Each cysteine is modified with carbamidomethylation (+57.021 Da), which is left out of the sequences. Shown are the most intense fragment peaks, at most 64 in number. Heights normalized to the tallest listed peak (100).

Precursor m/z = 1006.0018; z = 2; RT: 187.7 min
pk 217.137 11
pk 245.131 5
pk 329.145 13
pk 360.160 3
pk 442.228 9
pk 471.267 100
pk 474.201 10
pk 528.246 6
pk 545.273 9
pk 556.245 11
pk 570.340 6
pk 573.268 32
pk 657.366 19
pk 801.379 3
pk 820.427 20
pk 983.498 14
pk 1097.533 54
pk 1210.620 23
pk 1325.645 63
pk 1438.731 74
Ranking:
1. MLDNVIDINYYSVPQAR, 99%
Mods: none
Explained intensity: 99%
Bonds covered: 12 of 16
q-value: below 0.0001
Source protein: Ribonucleoside-diphosphate reductase (nrdA, Q88NM8)
Location: 633-649
Measured neutral mass: 2009.989 Da
Peak labels:
y4	471.27
y12	1438.73
y11	1325.65
y9	1097.53
b5	573.27
y10	1210.62
y7	820.43
y6	657.37
y8	983.50
internal DNV	329.15
b5-NH3	556.25
a2	217.14
b4	474.20
internal LDNV	442.23
a5	545.27
y5	570.34
b2	245.13
b3	360.16
b7	801.38

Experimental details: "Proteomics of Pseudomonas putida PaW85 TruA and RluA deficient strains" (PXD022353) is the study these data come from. Organism(s): Pseudomonas putida KT2440. Sample details: strain: PaW85 (KT2440 isogenic); material: whole cells; genotype: wild type; medium: M9 glucose + casamino acids; time: mid-log phase. Proteins were proteolysed with trypsin. These spectra were measured on LTQ Orbitrap XL.